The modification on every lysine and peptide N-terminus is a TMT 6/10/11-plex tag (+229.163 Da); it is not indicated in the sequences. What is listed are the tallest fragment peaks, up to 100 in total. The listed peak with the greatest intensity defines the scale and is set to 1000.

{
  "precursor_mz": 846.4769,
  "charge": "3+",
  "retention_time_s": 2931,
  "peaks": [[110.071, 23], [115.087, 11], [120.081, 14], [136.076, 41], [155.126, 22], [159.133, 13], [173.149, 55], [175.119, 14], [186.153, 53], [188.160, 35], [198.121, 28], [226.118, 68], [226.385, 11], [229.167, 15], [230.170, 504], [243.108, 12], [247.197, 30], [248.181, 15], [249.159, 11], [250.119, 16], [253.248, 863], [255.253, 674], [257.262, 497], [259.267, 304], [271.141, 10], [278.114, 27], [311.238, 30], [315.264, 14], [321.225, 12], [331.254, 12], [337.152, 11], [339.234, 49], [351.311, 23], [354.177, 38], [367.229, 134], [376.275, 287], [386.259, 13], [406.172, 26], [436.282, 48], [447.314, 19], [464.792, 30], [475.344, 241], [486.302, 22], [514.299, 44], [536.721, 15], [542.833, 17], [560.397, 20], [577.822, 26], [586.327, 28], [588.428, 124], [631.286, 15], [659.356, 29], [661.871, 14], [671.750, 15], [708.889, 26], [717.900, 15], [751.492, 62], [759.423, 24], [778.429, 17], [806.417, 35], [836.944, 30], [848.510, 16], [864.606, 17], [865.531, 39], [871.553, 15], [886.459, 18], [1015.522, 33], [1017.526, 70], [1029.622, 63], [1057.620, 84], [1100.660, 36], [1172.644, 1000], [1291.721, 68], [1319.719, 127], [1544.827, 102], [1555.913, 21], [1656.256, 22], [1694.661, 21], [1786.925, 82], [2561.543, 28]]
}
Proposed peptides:
1. HFKGEDFPQQNYIVK | near certain
Chemical formula: C110[13C]12H184N25[15N]3O30; Theoretical neutral mass: 2536.4047 Da; Intensity explained: 50%; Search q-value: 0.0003; Protein match: Formate dehydrogenase, mitochondrial (KIW84_011478, A0A9D5BF11); Position in protein: 353-367; Precursor neutral mass: 2536.409 Da
What each peak is: immonium H (110.071) | immonium F (120.081) | immonium Y (136.076) | whole tag (230.170) | a1 (339.234) | int. PQQ (354.177) | b1 (367.229) | y1 (376.275) | int. QNY (406.172) | b3 2+ (436.282) | b4 2+ (464.792) | y2 (475.344) | a2 (486.302) | b2 (514.299) | b6-H2O 2+ (577.822) | y3 (588.428) | int. PQQNY (631.286) | int. KGED (659.356) | b8 2+ (708.889) | y4 (751.492) | b10 2+ (836.944) | y5-NH3 (848.510) | y5 (865.531) | b3 (871.553) | a5 (1029.622) | b5 (1057.620) | b6 (1172.644) | a7 (1291.721) | b7 (1319.719) | b9 (1544.827) | b11 (1786.925)

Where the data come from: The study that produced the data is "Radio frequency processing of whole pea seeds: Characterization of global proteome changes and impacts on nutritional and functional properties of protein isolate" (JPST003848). The biological source of the sample is Lathyrus oleraceus subsp. oleraceus. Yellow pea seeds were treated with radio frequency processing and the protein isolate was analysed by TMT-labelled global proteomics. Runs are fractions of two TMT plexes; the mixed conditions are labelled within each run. Experimental condition: material: seed protein isolate. The enzyme used for digestion was trypsin. Recorded on Q Exactive.